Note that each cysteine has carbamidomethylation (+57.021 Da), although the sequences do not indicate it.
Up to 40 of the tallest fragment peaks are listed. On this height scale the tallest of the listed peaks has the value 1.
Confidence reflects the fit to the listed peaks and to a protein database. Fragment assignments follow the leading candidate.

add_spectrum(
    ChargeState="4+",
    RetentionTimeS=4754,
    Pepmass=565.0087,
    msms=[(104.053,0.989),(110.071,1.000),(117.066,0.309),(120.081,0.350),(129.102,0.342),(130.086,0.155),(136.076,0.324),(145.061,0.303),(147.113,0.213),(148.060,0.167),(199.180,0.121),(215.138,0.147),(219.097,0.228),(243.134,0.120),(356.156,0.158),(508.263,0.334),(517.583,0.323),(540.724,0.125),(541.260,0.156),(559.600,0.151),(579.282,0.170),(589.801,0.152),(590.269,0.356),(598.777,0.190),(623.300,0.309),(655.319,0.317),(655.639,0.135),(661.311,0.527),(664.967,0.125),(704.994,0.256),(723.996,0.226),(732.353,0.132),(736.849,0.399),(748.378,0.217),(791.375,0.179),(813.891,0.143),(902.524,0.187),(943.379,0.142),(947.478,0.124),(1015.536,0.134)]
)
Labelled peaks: 104.053: imm(M), 110.071: imm(H), 117.066: a(2), 120.081: imm(F), 136.076: imm(Y), 145.061: b(2), 148.060: y(1), 219.097: y(2), 356.156: y(3), 540.724: y(9)++, 590.269: y(15)+++, 623.300: y(16)+++, 661.311: y(17)+++, 704.994: y(18)+++, 723.996: y(19)+++, 736.849: b(14)++, 943.379: y(8)
Candidate: SGMNVARLNFSHGTHEYHAE - high
Molecular formula: C96H141N31O31S | Intensity explained: 59% | Bond coverage: 11 of 19 | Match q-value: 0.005 | Protein match: Pyruvate kinase PKM (PKM, P14618) | Residues: 67-86 | Precursor neutral mass: 2256.006 Da | Order taken from the database: A6-S11, G13-T14, H15-Y17

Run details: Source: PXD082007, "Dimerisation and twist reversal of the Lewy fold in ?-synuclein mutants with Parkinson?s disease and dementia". Biological source: Homo sapiens. Sarkosyl-insoluble pellets dissolved in hexafluoroisopropanol, dried, reduced/alkylated in urea, digested with Lys-C then trypsin, desalted on C18/Poros R3 stage tips; label-free LC-MS/MS on Q Exactive Plus Orbitrap. Conditions of this sample: material: brain; extract: sarkosyl-insoluble fraction; method: label-free LC-MS/MS, Q Exactive Plus. Proteins were digested with trypsin. For these spectra the fragmentation method was HCD.